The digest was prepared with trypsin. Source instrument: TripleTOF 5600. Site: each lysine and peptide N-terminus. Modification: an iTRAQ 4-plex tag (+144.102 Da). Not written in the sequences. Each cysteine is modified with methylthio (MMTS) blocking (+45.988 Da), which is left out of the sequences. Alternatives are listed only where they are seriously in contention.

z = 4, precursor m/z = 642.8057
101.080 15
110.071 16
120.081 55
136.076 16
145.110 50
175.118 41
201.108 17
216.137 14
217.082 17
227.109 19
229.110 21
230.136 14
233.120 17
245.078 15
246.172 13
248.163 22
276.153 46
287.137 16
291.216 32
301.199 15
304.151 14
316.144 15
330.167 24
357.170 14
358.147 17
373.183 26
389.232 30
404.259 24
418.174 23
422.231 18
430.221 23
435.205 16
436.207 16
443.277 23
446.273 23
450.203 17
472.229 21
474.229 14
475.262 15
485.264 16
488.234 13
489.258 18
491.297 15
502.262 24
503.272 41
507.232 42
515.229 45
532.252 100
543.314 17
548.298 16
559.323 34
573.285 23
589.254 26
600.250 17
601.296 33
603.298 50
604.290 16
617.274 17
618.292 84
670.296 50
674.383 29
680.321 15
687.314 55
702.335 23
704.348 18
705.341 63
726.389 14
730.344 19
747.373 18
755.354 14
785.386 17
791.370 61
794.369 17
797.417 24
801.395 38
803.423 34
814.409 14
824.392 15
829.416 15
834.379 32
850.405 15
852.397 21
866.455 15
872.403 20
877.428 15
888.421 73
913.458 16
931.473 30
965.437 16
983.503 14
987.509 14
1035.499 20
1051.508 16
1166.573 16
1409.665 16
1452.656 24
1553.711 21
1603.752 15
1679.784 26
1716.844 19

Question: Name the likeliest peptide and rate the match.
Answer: MINDSFLDESREVPSTAPMER
Certainty: 99%

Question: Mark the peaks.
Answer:
immonium F: 120.081
whole tag: 145.110
y(1): 175.118
b(1): 276.153
y(2)-NH3: 287.137
internal PME: 358.147
internal ESR: 373.183
b(2): 389.232
y(3)-NH3: 418.174
y(3): 435.205
y(8)-NH3++: 436.207
b(3)-H2O: 485.264
b(3): 503.272
y(4)-NH3: 515.229
y(4): 532.252
y(5): 603.298
b(4): 618.292
b(5)-H2O: 687.314
y(6): 704.348
b(5): 705.341
y(7): 791.370
b(6)-H2O: 834.379
y(15)-NH3++: 850.405
b(6): 852.397
y(8): 888.421
y(9): 987.509
y(14): 1603.752
y(15): 1716.844

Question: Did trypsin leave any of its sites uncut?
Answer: The missed-cleavage count is 1, with no cut after R11.

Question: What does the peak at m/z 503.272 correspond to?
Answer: The peak at m/z 503.272 is b(3): the first 3 residues (MIN), charge 1+.

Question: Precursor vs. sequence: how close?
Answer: By calculation the m/z is 642.8102, which means an error of -7.0 ppm.

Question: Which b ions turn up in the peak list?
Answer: b1, b2, b3, b4, b5 and b6.